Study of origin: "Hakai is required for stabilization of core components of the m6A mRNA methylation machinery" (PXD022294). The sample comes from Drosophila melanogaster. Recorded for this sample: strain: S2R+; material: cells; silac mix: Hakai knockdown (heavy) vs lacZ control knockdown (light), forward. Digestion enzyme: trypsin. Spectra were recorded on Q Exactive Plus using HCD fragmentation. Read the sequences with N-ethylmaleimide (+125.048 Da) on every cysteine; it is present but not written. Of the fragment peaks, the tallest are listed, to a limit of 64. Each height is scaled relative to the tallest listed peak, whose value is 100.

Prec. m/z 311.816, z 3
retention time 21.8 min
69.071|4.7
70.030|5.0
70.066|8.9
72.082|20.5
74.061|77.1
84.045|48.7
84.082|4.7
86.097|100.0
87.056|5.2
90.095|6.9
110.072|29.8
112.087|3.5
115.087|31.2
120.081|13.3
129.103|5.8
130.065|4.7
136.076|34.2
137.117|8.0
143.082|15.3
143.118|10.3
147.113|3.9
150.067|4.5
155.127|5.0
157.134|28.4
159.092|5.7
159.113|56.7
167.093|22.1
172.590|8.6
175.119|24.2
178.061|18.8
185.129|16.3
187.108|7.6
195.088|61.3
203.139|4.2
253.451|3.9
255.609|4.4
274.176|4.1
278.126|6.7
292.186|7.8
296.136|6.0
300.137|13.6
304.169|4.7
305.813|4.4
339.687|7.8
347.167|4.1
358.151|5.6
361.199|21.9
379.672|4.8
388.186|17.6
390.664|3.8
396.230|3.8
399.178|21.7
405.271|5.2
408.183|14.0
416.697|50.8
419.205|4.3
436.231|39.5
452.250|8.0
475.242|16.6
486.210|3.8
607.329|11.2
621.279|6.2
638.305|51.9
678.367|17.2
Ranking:
- TGHYNWR - 99%
Matched intensity: 37%
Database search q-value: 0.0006
Protein match: Sphingosine-1-phosphate lyase (Sply, Q9V7Y2)
Protein positions: 123-129
Organism: Drosophila melanogaster
Order not fixed by the main ion series: none
Identified fragments: 74.061 (a1); 638.305 (y4); 416.697 (y6^2+); 136.076 (Y immonium); 110.072 (H immonium); 175.119 (y1); 361.199 (y2); 388.186 (y5^2+); 475.242 (y3); 408.183 (y6-NH3^2+); 172.590 (y2-NH3^2+); 278.126 (b3-H2O); 621.279 (y4-NH3); 296.136 (b3); 159.092 (W immonium); 358.151 (internal-GHY); 87.056 (N immonium); 379.672 (y5-NH3^2+); 305.813 (precursor-H2O^3+); 112.087 (R-NH3 immonium)